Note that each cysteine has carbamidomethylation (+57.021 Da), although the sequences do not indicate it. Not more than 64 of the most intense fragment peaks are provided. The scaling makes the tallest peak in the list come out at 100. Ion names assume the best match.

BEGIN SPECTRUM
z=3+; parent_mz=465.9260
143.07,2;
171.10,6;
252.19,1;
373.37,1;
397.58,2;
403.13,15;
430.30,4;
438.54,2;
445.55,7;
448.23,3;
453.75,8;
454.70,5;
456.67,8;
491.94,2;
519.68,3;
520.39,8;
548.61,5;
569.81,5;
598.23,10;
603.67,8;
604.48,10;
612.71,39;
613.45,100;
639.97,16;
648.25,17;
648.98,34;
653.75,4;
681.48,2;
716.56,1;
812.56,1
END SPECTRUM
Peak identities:
mz,ion
171.10,b2
252.19,y2
520.39,y8^2
569.81,y9^2
604.48,y10-H2O^2
613.45,y10^2
639.97,y11-H2O^2
648.98,y11^2
812.56,y6
Putative peptide: VASVNIM(ox)NYK(+8)PK(+8)
Confidence: very strong
Modified residues: oxidation on M7, a heavy SILAC label on K10 and a heavy SILAC label on K12; Calculated mass: 1394.7563 Da; Backbone bonds with an ion: 6 of 11; Species: Staphylococcus aureus; Precursor neutral mass: 1394.756 Da

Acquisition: The sample under study is from Staphylococcus aureus subsp. aureus str. Newman. Sample conditions: strain: Newman; material: cells; medium: chemically defined medium without methionine; treatment: methionine addition after methionine deprivation; dose: 10 mM methionine. Peptides were generated by digestion with trypsin. The fragment scans are low resolution (about ±0.5 m/z).